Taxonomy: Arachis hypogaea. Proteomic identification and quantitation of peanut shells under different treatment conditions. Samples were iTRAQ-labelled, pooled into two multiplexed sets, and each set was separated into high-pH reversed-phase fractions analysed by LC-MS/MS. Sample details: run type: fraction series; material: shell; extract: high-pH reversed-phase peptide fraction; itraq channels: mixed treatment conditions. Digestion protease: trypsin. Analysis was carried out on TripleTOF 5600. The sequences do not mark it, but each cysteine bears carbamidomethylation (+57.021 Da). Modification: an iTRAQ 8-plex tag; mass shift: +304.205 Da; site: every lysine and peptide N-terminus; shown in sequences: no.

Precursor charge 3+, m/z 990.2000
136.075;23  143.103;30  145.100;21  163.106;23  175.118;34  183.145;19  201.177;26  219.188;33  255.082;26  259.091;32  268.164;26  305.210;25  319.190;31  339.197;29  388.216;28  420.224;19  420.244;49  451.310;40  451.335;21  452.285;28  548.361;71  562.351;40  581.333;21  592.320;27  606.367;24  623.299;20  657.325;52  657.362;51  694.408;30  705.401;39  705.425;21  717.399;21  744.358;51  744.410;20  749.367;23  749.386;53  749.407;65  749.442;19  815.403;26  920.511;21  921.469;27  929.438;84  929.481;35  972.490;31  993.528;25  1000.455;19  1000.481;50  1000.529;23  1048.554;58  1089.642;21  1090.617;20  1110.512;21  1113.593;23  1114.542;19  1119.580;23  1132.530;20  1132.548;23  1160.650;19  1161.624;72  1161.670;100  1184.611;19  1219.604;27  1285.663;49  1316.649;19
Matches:
  DATISQQIPIGALATALANASPEQQR, probability 99%
Elemental formula: C120[13C]7H214N37[15N]O43 | Calculated mass: 2967.5932 Da | Intensity explained: 34% | Bonds covered: 14 of 25 | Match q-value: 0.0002 | Protein match: Polyadenylate-binding protein (Ahy_B10g103251, A0A444X3D0) | Protein positions: 545-570 | Protein's organism: Arachis hypogaea
Interpreted peaks:
136.075;23[?]  143.103;30[?]  145.100;21[?]  163.106;23[?]  175.118;34[y1]  183.145;19[?]  201.177;26[?]  219.188;33[?]  255.082;26[?]  259.091;32[?]  268.164;26[internal-PIG]  305.210;25[intact tag]  319.190;31[?]  339.197;29[?]  388.216;28[?]  420.224;19[?]  420.244;49[b1]  451.310;40[?]  451.335;21[?]  452.285;28[internal-QIPI]  548.361;71[?]  562.351;40[?]  581.333;21[?]  592.320;27[b3]  606.367;24[?]  623.299;20[?]  657.325;52[y5]  657.362;51[?]  694.408;30[?]  705.401;39[b4]  705.425;21[?]  717.399;21[?]  744.358;51[y6]  744.410;20[?]  749.367;23[?]  749.386;53[?]  749.407;65[?]  749.442;19[?]  815.403;26[y7]  920.511;21[b6]  921.469;27[?]  929.438;84[y8]  929.481;35[?]  972.490;31[?]  993.528;25[?]  1000.455;19[?]  1000.481;50[y9]  1000.529;23[?]  1048.554;58[b7]  1089.642;21[?]  1090.617;20[?]  1110.512;21[?]  1113.593;23[?]  1114.542;19[?]  1119.580;23[?]  1132.530;20[?]  1132.548;23[?]  1160.650;19[?]  1161.624;72[b8]  1161.670;100[?]  1184.611;19[y11]  1219.604;27[?]  1285.663;49[y12]  1316.649;19[?]